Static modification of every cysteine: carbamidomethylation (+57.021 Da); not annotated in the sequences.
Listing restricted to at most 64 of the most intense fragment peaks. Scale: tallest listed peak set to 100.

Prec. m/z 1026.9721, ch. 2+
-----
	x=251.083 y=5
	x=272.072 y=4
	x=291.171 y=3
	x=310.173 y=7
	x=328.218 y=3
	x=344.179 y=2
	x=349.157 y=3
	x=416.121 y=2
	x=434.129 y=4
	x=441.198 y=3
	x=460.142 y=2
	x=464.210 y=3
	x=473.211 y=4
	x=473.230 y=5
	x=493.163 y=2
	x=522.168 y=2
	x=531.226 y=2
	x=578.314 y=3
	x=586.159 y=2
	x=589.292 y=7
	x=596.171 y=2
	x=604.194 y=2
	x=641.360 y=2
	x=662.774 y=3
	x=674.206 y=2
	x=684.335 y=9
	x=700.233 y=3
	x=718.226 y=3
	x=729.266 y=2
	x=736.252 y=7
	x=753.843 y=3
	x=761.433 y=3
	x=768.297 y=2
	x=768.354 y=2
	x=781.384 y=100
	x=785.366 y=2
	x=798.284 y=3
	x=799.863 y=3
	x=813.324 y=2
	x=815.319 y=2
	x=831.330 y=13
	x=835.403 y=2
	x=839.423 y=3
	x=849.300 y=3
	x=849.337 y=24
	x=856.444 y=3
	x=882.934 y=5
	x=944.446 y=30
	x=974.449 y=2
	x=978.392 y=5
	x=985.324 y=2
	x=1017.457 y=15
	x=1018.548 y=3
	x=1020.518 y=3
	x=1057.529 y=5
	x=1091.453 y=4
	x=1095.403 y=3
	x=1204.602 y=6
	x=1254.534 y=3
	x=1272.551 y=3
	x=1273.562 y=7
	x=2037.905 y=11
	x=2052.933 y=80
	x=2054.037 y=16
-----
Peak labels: 310.173 y2, 684.335 y5, 781.384 y6, 944.446 y7, 1057.529 y8, 1204.602 y9, 434.129 b4, 736.252 b7, 849.337 b8, 1272.551 b11, 272.072 b2-H2O, 416.121 b4-H2O, 831.330 b8-H2O, 978.392 b9-H2O, 1254.534 b11-H2O, 2052.933 parent
Suggested sequence: ECSGSTNIFIYPPYNYK
Posterior probability: 99%
Modifications: only the fixed ones
Precursor mass error: -0.1 ppm
Bond coverage: 8 of 16
Taxon: Akkermansia muciniphila
Neutral mass: 2051.930 Da

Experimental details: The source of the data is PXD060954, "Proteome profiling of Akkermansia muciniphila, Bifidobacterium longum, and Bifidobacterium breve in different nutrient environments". Species: Akkermansia muciniphila ATCC BAA-835. Experimental condition: strain: ATCC BAA-835; treatment: monoculture; medium: BHI base medium; material: cell pellet; time: 24 h. Enzyme used for proteolysis: trypsin. Instrument for these spectra: timsTOF Pro.